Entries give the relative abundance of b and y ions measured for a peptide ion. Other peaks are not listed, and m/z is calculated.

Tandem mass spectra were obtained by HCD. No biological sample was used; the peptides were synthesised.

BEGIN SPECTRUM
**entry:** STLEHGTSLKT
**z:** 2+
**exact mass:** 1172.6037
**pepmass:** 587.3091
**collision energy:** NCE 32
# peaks
120.066; 21 <y(1)>
189.087; 49 <b(2)>
248.160; 87 <y(2)>
302.171; 13 <b(3)>
361.245; 5 <y(3)>
372.206; 23 <y(7)^2>
431.214; 14 <b(4)>
436.727; 15 <y(8)^2>
448.277; 12 <y(4)>
493.269; 32 <y(9)^2>
527.780; 15 <b(10)^2>
543.793; 15 <y(10)^2>
549.324; 6 <y(5)>
568.273; 60 <b(5)>
606.346; 52 <y(6)>
625.294; 49 <b(6)>
726.342; 64 <b(7)>
743.405; 89 <y(7)>
813.374; 97 <b(8)>
872.447; 56 <y(8)>
926.458; 100 <b(9)>
985.531; 32 <y(9)>
1054.553; 5 <b(10)>
END SPECTRUM

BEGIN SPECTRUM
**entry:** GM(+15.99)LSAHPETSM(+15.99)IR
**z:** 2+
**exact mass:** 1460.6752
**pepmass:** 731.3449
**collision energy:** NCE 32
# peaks
175.119; 4 <y(1)>
205.064; 18 <b(2)>
493.740; 23 <y(8)^2>
572.774; 10 <y(10)^2>
613.276; 18 <b(6)>
623.318; 3 <y(5)>
629.316; 5 <y(11)^2>
849.413; 100 <y(7)>
986.472; 18 <y(8)>
1057.510; 4 <y(9)>
1144.542; 10 <y(10)>
END SPECTRUM

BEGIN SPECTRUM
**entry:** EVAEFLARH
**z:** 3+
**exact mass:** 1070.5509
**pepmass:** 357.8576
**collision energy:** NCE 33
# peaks
156.077; 76 <y(1)>
248.653; 7 <y(4)^2>
312.178; 14 <y(2)>
322.187; 12 <y(5)^2>
383.215; 100 <y(3)>
386.709; 4 <y(6)^2>
422.227; 3 <y(7)^2>
496.299; 81 <y(4)>
643.367; 74 <y(5)>
772.410; 9 <y(6)>
843.447; 3 <y(7)>
END SPECTRUM

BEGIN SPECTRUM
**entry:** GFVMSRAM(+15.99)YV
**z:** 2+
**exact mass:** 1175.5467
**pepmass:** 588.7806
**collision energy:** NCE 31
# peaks
118.086; 7 <y(1)>
205.097; 64 <b(2)>
281.150; 31 <y(2)>
304.166; 34 <b(3)>
428.185; 5 <y(3)>
448.710; 2 <b(8)^2>
486.736; 4 <y(8)^2>
655.323; 5 <y(5)>
678.339; 24 <b(6)>
742.355; 57 <y(6)>
749.376; 6 <b(7)>
873.396; 100 <y(7)>
896.412; 34 <b(8)>
972.464; 39 <y(8)>
1059.475; 6 <b(9)>
END SPECTRUM

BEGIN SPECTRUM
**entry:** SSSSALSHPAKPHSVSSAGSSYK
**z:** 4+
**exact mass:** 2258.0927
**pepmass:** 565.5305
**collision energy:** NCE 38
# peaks
147.113; 49 <y(1)>
175.071; 65 <b(2)>
310.176; 22 <y(2)>
397.208; 15 <y(3)>
469.241; 8 <y(14)^3>
484.240; 10 <y(4)>
501.591; 9 <y(15)^3>
541.262; 21 <y(5)>
547.278; 15 <y(16)^3>
555.265; 28 <y(11)^2>
576.288; 7 <y(17)^3>
603.791; 28 <y(12)^2>
612.299; 15 <y(6)>
637.662; 14 <y(19)^3>
666.673; 12 <y(20)^3>
667.839; 14 <y(13)^2>
695.684; 22 <y(21)^3>
699.331; 22 <y(7)>
703.357; 10 <y(14)^2>
737.376; 6 <b(15)^2>
751.884; 100 <y(15)^2>
786.363; 50 <y(8)>
820.413; 11 <y(16)^2>
863.929; 15 <y(17)^2>
885.431; 23 <y(9)>
920.471; 8 <y(18)^2>
972.463; 44 <y(10)>
1109.522; 10 <y(11)>
1206.575; 41 <y(12)>
1502.760; 8 <y(15)>
END SPECTRUM

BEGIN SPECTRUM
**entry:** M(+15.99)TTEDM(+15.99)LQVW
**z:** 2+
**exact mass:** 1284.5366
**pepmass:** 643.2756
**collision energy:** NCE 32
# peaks
205.097; 100 <y(1)>
304.166; 48 <y(2)>
479.181; 14 <b(4)>
741.243; 70 <b(6)>
854.327; 23 <b(7)>
982.386; 16 <b(8)>
END SPECTRUM

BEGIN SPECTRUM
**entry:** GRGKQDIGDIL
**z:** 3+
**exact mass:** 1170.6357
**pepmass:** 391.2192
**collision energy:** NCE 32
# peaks
132.102; 93 <y(1)>
214.130; 5 <b(2)>
245.186; 2 <y(2)>
271.151; 2 <b(3)>
321.670; 34 <b(6)^2>
378.212; 26 <b(7)^2>
399.246; 8 <b(4)>
406.722; 10 <b(8)^2>
464.236; 100 <b(9)^2>
520.778; 3 <b(10)^2>
527.305; 10 <b(5)>
642.332; 43 <b(6)>
755.416; 10 <b(7)>
812.437; 11 <b(8)>
927.464; 55 <b(9)>
END SPECTRUM